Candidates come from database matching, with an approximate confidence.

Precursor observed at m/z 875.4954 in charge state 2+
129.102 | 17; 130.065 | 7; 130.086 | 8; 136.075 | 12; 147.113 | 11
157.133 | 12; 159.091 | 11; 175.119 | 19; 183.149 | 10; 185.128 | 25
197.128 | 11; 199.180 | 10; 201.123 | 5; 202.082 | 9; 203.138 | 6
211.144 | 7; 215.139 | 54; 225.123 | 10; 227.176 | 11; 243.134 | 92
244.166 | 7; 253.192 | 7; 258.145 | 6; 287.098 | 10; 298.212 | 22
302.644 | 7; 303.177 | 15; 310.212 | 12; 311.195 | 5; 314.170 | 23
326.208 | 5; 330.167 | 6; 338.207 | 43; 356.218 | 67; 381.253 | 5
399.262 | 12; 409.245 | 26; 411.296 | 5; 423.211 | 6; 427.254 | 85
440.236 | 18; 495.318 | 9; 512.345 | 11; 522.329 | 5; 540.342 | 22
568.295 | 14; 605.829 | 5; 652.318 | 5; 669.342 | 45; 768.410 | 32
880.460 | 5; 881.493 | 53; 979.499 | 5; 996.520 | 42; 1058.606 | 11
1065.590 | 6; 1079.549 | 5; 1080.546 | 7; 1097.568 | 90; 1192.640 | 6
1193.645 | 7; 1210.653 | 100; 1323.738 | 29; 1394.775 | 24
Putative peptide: ELIAILTDLVTQHQR
ID confidence: secure, 99%
Precursor error: -1.3 ppm | Share of listed intensity explained: 82%
Matched peaks: 157.133 is internal IA-CO; 175.119 is y1; 185.128 is internal IA; 199.180 is internal LI-CO; 201.123 is internal VT; 215.139 is a2; 225.123 is b2-H2O; 227.176 is internal LI; 243.134 is b2; 298.212 is internal LIA; 303.177 is y2; 330.167 is internal LTD; 338.207 is b3-H2O; 356.218 is b3; 399.262 is a4; 409.245 is b4-H2O; 411.296 is internal LIAI; 423.211 is y3-NH3; 427.254 is b4; 440.236 is y3; 512.345 is a5; 522.329 is b5-H2O; 540.342 is b5; 568.295 is y4; 605.829 is y10++; 652.318 is y5-NH3; 669.342 is y5; 768.410 is y6; 881.493 is y7; 979.499 is y8-NH3; 996.520 is y8; 1079.549 is y9-H2O; 1080.546 is y9-NH3; 1097.568 is y9; 1192.640 is y10-H2O; 1193.645 is y10-H2O 13C; 1210.653 is y10; 1323.738 is y11; 1394.775 is y12

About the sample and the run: This sample is of Echinococcus multilocularis origin. The digest was prepared with trypsin. Tandem mass spectra were obtained by HCD.